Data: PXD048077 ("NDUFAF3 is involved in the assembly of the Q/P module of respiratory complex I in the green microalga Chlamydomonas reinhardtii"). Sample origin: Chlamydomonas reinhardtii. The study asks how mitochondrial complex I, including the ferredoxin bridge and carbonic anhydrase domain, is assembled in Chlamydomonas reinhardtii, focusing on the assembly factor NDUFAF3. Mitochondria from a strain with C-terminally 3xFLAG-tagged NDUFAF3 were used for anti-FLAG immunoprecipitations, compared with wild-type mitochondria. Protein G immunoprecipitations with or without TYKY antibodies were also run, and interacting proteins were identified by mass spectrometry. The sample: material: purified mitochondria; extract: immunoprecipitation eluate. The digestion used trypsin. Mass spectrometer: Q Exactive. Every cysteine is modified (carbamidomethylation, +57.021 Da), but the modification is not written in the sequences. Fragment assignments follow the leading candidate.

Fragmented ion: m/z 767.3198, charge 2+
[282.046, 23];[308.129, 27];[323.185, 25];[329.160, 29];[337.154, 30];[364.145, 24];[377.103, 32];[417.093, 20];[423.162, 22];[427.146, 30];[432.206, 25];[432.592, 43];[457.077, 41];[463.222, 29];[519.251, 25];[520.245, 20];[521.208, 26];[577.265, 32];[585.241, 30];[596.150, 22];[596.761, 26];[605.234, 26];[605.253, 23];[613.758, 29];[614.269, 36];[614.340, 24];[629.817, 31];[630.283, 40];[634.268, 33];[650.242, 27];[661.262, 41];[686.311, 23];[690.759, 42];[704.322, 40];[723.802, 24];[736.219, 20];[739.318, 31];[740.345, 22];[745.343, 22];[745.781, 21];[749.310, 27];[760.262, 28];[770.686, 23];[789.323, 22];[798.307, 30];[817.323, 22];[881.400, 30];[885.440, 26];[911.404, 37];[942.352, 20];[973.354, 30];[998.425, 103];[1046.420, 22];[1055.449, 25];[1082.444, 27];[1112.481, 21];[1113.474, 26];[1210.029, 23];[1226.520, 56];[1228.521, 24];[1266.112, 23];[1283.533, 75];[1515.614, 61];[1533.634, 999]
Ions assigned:
- y5, 463.222
- y6, 520.245
- y7, 577.265
- y8, 740.345
- y11, 911.404
- y12, 998.425
- y13, 1055.449
- y14, 1112.481
- y15++, 585.241
- y16, 1226.520
- y16++, 613.758
- b3, 308.129
- y16-NH3++, 605.253
- b8-H2O, 605.234
- precursor, 1533.634
First choice: GSYGGGGSGGGYGGGSGSR - confident, 99%
PTMs: none; Theoretical neutral mass: 1532.6240 Da; Precursor error: +0.7 ppm; Bond coverage: 10 of 18; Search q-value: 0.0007; Order not shown by the fragments: G1-Y3, G15-R19